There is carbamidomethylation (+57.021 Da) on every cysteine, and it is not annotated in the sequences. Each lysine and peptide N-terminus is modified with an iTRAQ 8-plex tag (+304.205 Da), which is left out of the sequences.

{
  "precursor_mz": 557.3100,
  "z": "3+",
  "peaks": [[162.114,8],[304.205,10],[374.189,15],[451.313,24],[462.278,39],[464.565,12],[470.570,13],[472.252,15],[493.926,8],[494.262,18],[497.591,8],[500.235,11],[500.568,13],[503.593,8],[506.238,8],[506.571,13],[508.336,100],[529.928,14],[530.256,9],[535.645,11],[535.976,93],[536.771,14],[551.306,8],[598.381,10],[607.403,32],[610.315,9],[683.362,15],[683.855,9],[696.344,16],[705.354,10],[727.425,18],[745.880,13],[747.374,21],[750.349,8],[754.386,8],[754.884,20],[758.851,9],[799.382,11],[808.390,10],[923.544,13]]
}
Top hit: SAM[Oxidation]HPVEFK (very strong, 99%)
Modified residues: oxidation on M3; Intensity explained: 40%; Protein match: Cell division cycle protein 48 (hCdc48, B5Y3R0); Protein positions: 154-162; Species: Phaeodactylum tricornutum; Observed mass: 1668.908 Da
Annotation:
  374.189 b4^2+
  451.313 y1
  462.278 y5^2+
  472.252 b6^2+
  535.976 precursor-CH4SO^3+
  536.771 b7^2+
  551.306 precursor-H2O^3+
  598.381 y2
  610.315 b3
  727.425 y3
  747.374 b4
  923.544 y5

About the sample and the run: The specimen is from Phaeodactylum tricornutum. Sample details: material: cells. Digested with trypsin. Measured on LTQ Orbitrap Velos.